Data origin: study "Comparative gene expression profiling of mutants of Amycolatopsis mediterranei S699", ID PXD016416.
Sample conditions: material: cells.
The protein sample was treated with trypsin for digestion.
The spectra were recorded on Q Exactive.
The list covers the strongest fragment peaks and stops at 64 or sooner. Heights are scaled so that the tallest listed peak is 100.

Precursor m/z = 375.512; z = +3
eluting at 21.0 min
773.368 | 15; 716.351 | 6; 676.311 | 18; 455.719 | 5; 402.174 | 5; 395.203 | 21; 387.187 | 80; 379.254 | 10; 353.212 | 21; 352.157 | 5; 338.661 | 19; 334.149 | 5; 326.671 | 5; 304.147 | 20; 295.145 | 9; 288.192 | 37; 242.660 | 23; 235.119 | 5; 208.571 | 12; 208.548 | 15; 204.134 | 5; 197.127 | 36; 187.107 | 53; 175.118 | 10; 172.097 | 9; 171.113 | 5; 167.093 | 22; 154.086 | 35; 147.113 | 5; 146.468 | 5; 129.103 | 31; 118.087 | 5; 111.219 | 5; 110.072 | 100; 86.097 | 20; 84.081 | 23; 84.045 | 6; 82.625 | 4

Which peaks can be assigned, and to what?
175.118 [y1 +R] | 395.203 [y3 +YG] | 295.145 [y4²⁺ +H(cam)] | 676.311 [y5 +S] | 338.661 [y5²⁺] | 773.368 [y6 +P] | 387.187 [y6²⁺] | 455.719 [y7²⁺ +H] | 304.147 [y7³⁺] | 352.157 [b3 +DVH] | 334.149 [b3-H2O] | 187.107 [a2] | 235.119 [internal-HP] | 110.072 [imm(H)]

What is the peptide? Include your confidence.
DVHPSH(cam)YGR
ID confidence: good